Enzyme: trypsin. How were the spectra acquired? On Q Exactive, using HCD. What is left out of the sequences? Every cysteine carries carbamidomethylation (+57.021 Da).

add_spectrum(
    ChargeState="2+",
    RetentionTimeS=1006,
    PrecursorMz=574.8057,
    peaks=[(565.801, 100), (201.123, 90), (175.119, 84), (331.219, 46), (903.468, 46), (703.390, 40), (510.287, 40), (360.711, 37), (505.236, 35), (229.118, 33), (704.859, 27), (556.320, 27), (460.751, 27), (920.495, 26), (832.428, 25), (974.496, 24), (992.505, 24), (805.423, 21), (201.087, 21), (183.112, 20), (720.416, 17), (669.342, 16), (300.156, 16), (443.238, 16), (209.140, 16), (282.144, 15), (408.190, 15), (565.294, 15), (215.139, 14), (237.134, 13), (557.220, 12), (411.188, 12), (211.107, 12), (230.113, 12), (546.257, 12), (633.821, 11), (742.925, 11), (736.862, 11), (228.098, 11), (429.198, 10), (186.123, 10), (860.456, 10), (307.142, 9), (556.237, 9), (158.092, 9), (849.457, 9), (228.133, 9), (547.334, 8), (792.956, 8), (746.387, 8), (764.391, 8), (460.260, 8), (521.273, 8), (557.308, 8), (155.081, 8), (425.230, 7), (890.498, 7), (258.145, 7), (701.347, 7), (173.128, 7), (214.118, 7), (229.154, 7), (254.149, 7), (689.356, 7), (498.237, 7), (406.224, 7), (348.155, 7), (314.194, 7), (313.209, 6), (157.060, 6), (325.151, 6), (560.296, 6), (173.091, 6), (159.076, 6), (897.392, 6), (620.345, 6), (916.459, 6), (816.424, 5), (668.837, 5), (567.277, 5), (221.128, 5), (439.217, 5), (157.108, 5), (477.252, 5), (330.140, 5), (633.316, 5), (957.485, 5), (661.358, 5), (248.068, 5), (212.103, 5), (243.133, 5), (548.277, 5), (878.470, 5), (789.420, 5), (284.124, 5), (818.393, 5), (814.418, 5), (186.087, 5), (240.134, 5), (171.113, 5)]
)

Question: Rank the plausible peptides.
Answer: EVAEFIERR, probability 99%

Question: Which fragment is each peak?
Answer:
ion	m/z
y1	175.119
y2	331.219
y3	460.260
y5	720.416
y5^2	360.711
y6	849.457
y6^2	425.230
y7	920.495
y7^2	460.751
y8^2	510.287
b2	229.118
b3	300.156
b4	429.198
b6	689.356
b7	818.393
b8	974.496
y1-18	157.108
y1-17	158.092
y2-18	313.209
y2-17	314.194
y3-17	443.238
y4-17	556.320
y5-17	703.390
y6-17	832.428
y7-17	903.468
b2-18	211.107
b3-18	282.144
b4-18	411.188
a2	201.123
a6	661.358
precursor-18^2	565.801
VA internal	171.113
AE-28 internal	173.091
AE internal	201.087
IE-28 internal	215.139
IE internal	243.133
AEF internal	348.155

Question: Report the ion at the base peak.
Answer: That's precursor-18^2 at m/z 565.801, in other words the whole peptide after loss of water.

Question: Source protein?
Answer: Glutamate--glyoxylate aminotransferase 2 (LOC104216677, A0A1U7VJI5, Nicotiana sylvestris), residues 115 to 123.

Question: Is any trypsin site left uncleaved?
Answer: The peptide has 1, after R8.